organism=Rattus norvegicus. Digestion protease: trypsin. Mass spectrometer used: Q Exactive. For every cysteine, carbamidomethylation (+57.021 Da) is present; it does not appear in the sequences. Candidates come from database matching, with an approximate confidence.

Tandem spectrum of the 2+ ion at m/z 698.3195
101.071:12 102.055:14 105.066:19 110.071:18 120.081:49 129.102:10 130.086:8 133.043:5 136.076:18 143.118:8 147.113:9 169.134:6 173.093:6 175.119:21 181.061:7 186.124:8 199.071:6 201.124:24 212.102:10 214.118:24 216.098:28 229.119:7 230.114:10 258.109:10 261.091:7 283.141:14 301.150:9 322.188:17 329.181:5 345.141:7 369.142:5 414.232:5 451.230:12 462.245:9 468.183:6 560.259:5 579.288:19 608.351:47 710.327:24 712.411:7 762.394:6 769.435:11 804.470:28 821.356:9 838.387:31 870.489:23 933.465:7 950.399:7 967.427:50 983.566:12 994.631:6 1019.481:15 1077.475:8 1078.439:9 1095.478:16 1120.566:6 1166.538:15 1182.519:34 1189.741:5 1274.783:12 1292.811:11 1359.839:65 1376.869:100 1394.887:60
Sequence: (carb)-GISQEQMQEFR 80%
Precursor neutral mass: 1394.624 Da
Assignments:
101.071 12 imm Q
102.055 14 imm E
105.066 19 n/a
110.071 18 n/a
120.081 49 imm F
129.102 10 n/a
130.086 8 n/a
133.043 5 n/a
136.076 18 n/a
143.118 8 n/a
147.113 9 n/a
169.134 6 n/a
173.093 6 n/a
175.119 21 y1
181.061 7 n/a
186.124 8 a2
199.071 6 n/a
201.124 24 n/a
212.102 10 n/a
214.118 24 b2
216.098 28 n/a
229.119 7 n/a
230.114 10 n/a
258.109 10 n/a
261.091 7 n/a
283.141 14 b3-H2O
301.150 9 b3
322.188 17 y2
329.181 5 int(ISQ)
345.141 7 int(SQE)
369.142 5 n/a
414.232 5 n/a
451.230 12 y3
462.245 9 n/a
468.183 6 n/a
560.259 5 n/a
579.288 19 y4
608.351 47 n/a
710.327 24 y5
712.411 7 n/a
762.394 6 n/a
769.435 11 n/a
804.470 28 n/a
821.356 9 y6-NH3
838.387 31 y6
870.489 23 n/a
933.465 7 n/a
950.399 7 y7-NH3
967.427 50 y7
983.566 12 n/a
994.631 6 n/a
1019.481 15 n/a
1077.475 8 y8-H2O
1078.439 9 n/a
1095.478 16 y8
1120.566 6 n/a
1166.538 15 n/a
1182.519 34 y9
1189.741 5 n/a
1274.783 12 n/a
1292.811 11 n/a
1359.839 65 n/a
1376.869 100 n/a
1394.887 60 n/a